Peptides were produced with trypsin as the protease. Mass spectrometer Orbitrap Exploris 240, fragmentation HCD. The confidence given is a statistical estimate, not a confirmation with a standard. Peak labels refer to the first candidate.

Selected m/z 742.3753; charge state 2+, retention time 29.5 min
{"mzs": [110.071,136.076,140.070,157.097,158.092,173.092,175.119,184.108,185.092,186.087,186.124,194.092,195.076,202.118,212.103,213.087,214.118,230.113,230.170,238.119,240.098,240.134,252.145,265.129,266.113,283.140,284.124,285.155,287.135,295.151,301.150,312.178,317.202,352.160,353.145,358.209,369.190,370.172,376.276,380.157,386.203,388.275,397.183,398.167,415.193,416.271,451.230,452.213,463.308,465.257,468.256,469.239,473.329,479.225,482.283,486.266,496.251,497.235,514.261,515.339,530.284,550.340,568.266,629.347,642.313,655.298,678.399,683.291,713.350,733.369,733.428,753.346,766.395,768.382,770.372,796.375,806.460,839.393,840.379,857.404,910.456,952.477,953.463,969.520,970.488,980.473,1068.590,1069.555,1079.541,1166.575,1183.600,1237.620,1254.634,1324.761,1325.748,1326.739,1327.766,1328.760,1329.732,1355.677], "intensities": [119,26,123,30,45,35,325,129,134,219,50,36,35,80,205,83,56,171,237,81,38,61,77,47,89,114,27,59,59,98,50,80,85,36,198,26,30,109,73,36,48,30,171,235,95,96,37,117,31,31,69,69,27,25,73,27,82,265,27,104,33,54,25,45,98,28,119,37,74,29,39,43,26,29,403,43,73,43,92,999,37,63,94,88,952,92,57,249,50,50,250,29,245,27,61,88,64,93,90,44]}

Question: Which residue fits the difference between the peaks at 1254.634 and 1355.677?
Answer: A residue mass of 101.048, that of threonine (T), matches the observed gap of 101.043.

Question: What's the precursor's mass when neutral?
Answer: First m/z − 1.00728, then × 2: 1482.736 Da.

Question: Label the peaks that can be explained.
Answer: y1 +R at 175.119, y2 +H at 312.178, y4 +GL at 482.283, y5 +C(+57.02) at 642.313, y6 +A at 713.350, y7 +G at 770.372, y8 +S at 857.404, y9 +L at 970.488, y10 +V at 1069.555, y11 +N at 1183.600, y12 +A at 1254.634, y13 +T at 1355.677, b2 +QT at 230.113, b3 +A at 301.150, b4 +N at 415.193, b5 +V at 514.261, y1-NH3 at 158.092, y2-NH3 at 295.151, y4-NH3 at 465.257, y7-NH3 at 753.346, y8-H2O at 839.393, y8-NH3 at 840.379, y9-H2O at 952.477, y9-NH3 at 953.463, y11-NH3 at 1166.575, y12-NH3 at 1237.620, b2-H2O at 212.103, b2-NH3 at 213.087, b3-H2O at 283.140, b3-NH3 at 284.124, b4-H2O at 397.183, b4-NH3 at 398.167, b5-H2O at 496.251, b5-NH3 at 497.235, a2 at 202.118, a5 at 486.266, prec-H2O 2+ at 733.369, int TA at 173.092, int AN at 186.087, int NV-CO at 186.124, int NV at 214.118, int ANV at 285.155, int TAN at 287.135, int TANV at 386.203, imm H at 110.071

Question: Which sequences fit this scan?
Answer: QTANVLSGAC(+57.02)GLHR
How sure: 99%

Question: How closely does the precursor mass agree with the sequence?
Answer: The m/z should be 742.3753 in theory, so the error is -0.1 ppm.

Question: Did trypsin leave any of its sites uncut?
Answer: Missed cleavages: none.

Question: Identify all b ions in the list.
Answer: b2, b3, b4 and b5.

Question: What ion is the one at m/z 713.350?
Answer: The peak at m/z 713.350 belongs to y6, i.e. the last 6 residues (ACGLHR), charge 1+.